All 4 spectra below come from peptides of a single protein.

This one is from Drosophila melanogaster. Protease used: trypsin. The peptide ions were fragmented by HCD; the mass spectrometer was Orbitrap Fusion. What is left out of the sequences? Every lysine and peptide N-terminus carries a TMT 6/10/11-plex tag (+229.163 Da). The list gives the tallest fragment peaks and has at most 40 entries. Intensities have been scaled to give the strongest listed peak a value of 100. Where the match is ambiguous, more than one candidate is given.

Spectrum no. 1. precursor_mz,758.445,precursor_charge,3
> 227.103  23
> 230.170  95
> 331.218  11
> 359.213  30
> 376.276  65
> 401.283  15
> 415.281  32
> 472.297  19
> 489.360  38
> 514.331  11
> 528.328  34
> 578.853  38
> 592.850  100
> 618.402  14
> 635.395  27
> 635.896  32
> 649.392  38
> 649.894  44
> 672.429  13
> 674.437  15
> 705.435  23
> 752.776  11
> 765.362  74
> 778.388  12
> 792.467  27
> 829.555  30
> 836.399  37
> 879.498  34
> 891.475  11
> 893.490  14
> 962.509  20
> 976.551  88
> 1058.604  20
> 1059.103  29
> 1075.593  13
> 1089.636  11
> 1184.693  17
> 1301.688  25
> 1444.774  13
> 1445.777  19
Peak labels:
y1 +K 376.276
y2 +I 489.360
y3 +E 618.402
y4 +S 705.435
y5 +S 792.467
y6 +S 879.498
y7 +P 976.551
y8 +L 1089.636
y11 +PEE 1444.774
b1 +E 359.213
b2 +L 472.297
b3 +K 829.555
b3²⁺ 415.281
b5²⁺ +PE 528.328
b6 +E 1184.693
b6²⁺ 592.850
b7²⁺ +L 649.392
a1 331.218
precursor-NH3³⁺ 752.776
int(PE) 227.103
whole tag 230.170
b7²⁺ 13C 649.894
y11 13C 1445.777
Call: ELKPEELPSSSEIK (prob. 0.99)

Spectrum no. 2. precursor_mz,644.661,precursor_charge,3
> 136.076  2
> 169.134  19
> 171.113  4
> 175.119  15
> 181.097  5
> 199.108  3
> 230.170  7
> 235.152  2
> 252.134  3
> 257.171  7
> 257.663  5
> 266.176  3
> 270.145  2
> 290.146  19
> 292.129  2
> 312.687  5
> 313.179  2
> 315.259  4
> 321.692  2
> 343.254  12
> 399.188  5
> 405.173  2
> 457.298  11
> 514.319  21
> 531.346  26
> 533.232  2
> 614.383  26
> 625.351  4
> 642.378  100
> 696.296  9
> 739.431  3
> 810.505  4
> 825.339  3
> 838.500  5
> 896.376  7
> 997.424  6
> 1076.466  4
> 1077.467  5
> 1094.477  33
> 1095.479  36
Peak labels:
y1 +R 175.119
y2 +D 290.146
y3 +D 405.173
y4 +Q 533.232
y5 +Y 696.296
y6 +E 825.339
y7 +A 896.376
y8 +T 997.424
y9 +P 1094.477
b1 +I 343.254
b2 +N 457.298
b3 +G 514.319
b4 +Q 642.378
b5 +P 739.431
b6 +V 838.500
y9-H2O 1076.466
b4-NH3 625.351
a1 315.259
a4 614.383
a6 810.505
int(PT-CO) 171.113
int(PT-H2O) 181.097
int(PT) 199.108
int(PTA-H2O) 252.134
int(PTA) 270.145
int(YQ) 292.129
int(PTAE) 399.188
imm. Y 136.076
whole tag 230.170
y9-H2O 13C 1077.467
y9 13C 1095.479
Call: INGQPVPTAEYQDDR (prob. 0.99)

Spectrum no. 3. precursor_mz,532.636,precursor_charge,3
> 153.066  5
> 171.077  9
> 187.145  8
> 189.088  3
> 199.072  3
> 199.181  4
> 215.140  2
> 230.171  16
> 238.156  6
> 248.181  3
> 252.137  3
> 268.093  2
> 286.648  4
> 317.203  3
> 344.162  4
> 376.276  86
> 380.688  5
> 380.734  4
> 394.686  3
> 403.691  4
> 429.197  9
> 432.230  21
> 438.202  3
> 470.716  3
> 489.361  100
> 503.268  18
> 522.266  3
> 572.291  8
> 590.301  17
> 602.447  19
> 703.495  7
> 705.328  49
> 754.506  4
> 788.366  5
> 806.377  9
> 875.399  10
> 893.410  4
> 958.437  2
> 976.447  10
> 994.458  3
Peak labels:
y1 +K 376.276
y2 +I 489.361
y3 +L 602.447
y4 +T 703.495
b1 +S 317.203
b2 +D 432.230
b3 +A 503.268
b4 +S 590.301
b5 +D 705.328
b6 +T 806.377
b7 +S 893.410
b8 +T 994.458
b4-H2O 572.291
b6-H2O 788.366
b7-H2O 875.399
b8-H2O 976.447
int(TS-H2O) 171.077
int(TL-CO) 187.145
int(TS) 189.088
int(TL) 215.140
whole tag 230.171
Call: SDASDTSTLIK (prob. 0.99)

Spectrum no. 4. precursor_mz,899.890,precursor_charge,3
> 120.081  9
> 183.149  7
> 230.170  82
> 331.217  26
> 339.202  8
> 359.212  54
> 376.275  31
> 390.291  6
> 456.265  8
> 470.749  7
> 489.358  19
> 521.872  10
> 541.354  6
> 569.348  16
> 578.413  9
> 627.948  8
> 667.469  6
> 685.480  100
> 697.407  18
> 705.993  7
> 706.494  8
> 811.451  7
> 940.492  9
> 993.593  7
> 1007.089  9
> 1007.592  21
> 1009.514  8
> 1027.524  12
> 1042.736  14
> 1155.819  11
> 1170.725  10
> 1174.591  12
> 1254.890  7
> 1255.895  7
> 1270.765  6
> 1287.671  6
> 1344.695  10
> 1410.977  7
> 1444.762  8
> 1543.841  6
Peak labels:
y1 +K 376.275
y2 +I 489.358
y4 +PV 685.480
y5 +K 1042.736
y5²⁺ 521.872
y6 +L 1155.819
y6²⁺ 578.413
y7 +V 1254.890
y7²⁺ 627.948
y9 +GV 1410.977
y9²⁺ 705.993
b1 +E 359.212
b2 +P 456.265
b3 +I 569.348
b4 +Q 697.407
b5 +N 811.451
b6 +E 940.492
b7 +S 1027.524
b8 +F 1174.591
b9 +L 1287.671
b10 +G 1344.695
b14²⁺ 1007.089
y4-H2O 667.469
b7-H2O 1009.514
a1 331.217
a3 541.354
int(PIQ) 339.202
imm. F 120.081
whole tag 230.170
y9²⁺ 13C 706.494
b14²⁺ 13C 1007.592
y7 13C 1255.895
Call: EPIQNESFLGVVLKPVIK (prob. 0.99)

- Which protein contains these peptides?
  Bent, isoform F (bt, D1YSG0).